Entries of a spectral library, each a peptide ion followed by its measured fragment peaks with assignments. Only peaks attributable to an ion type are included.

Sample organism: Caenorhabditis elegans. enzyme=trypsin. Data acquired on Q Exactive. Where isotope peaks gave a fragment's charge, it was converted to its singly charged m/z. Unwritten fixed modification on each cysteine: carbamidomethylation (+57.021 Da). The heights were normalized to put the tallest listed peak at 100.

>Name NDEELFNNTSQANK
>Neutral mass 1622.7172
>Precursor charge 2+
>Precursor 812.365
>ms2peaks
mass=147.113;height=9 "y1"
mass=202.082;height=19 "a2"
mass=213.052;height=10 "b2-NH3"
mass=230.077;height=100 "b2"
mass=241.081;height=9 "internal-EE-H2O"
mass=245.077;height=15 "internal-DE"
mass=259.092;height=12 "internal-EE"
mass=261.156;height=41 "y2"
mass=332.192;height=39 "y3"
mass=342.090;height=11 "b3-NH3"
mass=359.120;height=92 "b3"
mass=372.178;height=11 "internal-EEL"
mass=374.119;height=21 "internal-DEE"
mass=470.149;height=7 "b4-H2O"
mass=471.137;height=8 "b4-NH3"
mass=488.160;height=82 "b4"
mass=547.283;height=35 "y5"
mass=560.276;height=33 "y10-NH3++"
mass=601.247;height=10 "b5"
mass=762.366;height=25 "y7"
mass=876.415;height=49 "y8"
mass=1136.565;height=74 "y10"
$$$$
Confidence: near certain

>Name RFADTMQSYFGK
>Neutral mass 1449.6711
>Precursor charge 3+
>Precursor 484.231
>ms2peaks
mass=147.113;height=10 "y1"
mass=186.124;height=13 "y2-H2O"
mass=204.134;height=100 "y2"
mass=351.202;height=19 "y3"
mass=490.239;height=44 "b4"
mass=573.272;height=13 "b5-H2O"
mass=591.287;height=71 "b5"
mass=601.295;height=16 "y5"
$$$$
Confidence: near certain